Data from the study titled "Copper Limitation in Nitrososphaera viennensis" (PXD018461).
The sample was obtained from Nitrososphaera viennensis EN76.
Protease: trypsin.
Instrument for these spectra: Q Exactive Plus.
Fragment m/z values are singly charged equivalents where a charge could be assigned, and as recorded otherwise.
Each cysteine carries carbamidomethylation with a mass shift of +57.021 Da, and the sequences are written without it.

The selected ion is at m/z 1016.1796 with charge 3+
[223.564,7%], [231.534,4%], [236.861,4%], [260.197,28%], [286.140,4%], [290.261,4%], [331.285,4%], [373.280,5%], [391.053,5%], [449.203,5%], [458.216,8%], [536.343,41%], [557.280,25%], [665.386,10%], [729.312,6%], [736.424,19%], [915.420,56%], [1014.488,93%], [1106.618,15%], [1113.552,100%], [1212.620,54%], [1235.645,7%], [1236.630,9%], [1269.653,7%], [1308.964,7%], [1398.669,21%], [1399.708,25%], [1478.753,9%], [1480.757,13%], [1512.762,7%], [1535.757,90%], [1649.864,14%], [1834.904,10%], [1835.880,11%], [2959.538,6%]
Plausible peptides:
1. DRQDVDSVVVVGEIGGDAEEQLAEYIIK (prob. 99%)
PTMs: none; Precursor mass error: +0.9 ppm; Bond coverage: 16 of 27; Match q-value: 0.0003; Taxon: Nitrososphaera viennensis; Residues the ladder does not order: D1-D6, S7-V8, G16-A18, E20-L22, I27-K28
What each peak is: 260.197 [y2], 286.140 [internal-VGE], 373.280 [y3], 449.203 [b8-18(2+)], 458.216 [b8(2+)], 536.343 [y4], 557.280 [b10(2+)], 665.386 [y5], 729.312 [b6], 736.424 [y6], 915.420 [b8], 1014.488 [b9], 1106.618 [y9], 1113.552 [b10], 1212.620 [b11], 1235.645 [y10], 1269.653 [b12], 1398.669 [b13], 1478.753 [y13], 1535.757 [y14], 1834.904 [y17]